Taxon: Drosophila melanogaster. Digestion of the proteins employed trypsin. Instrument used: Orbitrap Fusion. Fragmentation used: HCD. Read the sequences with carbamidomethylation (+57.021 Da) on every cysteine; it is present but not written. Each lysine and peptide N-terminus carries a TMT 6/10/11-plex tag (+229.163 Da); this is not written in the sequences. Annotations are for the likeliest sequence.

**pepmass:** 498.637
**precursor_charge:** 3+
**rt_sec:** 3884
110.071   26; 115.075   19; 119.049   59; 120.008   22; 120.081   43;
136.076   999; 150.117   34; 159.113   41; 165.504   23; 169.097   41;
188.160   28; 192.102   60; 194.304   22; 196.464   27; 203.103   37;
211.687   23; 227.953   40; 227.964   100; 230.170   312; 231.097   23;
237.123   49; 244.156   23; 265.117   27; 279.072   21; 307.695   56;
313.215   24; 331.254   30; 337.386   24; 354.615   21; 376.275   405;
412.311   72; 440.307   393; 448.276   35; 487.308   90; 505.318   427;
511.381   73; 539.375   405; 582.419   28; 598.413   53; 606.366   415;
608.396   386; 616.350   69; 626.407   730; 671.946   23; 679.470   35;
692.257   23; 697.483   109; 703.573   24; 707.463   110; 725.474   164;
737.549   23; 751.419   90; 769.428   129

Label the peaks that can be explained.
136.08 imm(Y) | 203.10 internal TE-CO | 230.17 whole tag | 231.10 internal TE | 237.12 internal YT-CO | 244.16 y2-H2O²⁺ | 265.12 internal YT | 376.28 y1 | 412.31 a2 | 440.31 b2 | 487.31 y2-H2O | 505.32 y2 | 511.38 a3 | 539.38 b3 | 598.41 a4 | 606.37 y3 | 608.40 b4-H2O | 626.41 b4 | 697.48 a5 | 707.46 b5-H2O | 725.47 b5 | 751.42 y4-H2O | 769.43 y4

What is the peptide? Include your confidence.
* PLVSVYTEK (prob. 99%)